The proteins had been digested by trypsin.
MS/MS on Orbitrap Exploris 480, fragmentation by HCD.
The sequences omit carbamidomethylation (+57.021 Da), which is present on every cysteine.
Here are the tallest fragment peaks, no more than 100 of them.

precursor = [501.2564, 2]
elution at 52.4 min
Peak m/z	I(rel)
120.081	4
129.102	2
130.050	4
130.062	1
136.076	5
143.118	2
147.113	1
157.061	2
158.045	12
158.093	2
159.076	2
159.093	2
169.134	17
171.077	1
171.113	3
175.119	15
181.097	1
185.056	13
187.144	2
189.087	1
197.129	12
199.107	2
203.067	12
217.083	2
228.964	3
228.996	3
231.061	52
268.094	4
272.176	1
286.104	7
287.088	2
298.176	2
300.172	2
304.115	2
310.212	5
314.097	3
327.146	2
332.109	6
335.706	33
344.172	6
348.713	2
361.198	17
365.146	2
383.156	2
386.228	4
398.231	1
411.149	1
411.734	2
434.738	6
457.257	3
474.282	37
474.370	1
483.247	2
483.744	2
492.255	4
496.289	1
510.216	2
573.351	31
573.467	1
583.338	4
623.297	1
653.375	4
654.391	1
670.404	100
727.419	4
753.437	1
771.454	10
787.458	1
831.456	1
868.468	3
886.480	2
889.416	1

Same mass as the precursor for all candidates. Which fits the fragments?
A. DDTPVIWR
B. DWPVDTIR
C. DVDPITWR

Option A: DDTPVIWR. Matches (b and y ions) = 11 for A, 2 for B and 3 for C.

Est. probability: 99%
Peak labels: 158.093 is y1-NH3 | 159.093 is W immonium | 169.134 is internal PV-CO | 171.113 is internal TP-CO | 175.119 is y1 | 181.097 is internal TP-H2O | 189.087 is internal DT-CO | 197.129 is internal PV | 199.107 is internal TP | 203.067 is a2 | 217.083 is internal DT | 231.061 is b2 | 272.176 is internal IW-CO | 298.176 is internal TPV | 300.172 is internal IW | 304.115 is a3 | 310.212 is internal PVI | 314.097 is b3-H2O | 332.109 is b3 | 335.706 is y5^2 | 344.172 is y2-NH3 | 361.198 is y2 | 386.228 is y6^2 | 411.149 is b4-H2O | 434.738 is y7-H2O^2 | 457.257 is y3-NH3 | 474.282 is y3 | 492.255 is parent-H2O^2 | 496.289 is internal PVIW | 510.216 is b5-H2O | 573.351 is y4 | 653.375 is y5-NH3 | 670.404 is y5 | 753.437 is y6-H2O | 771.454 is y6 | 868.468 is y7-H2O | 886.480 is y7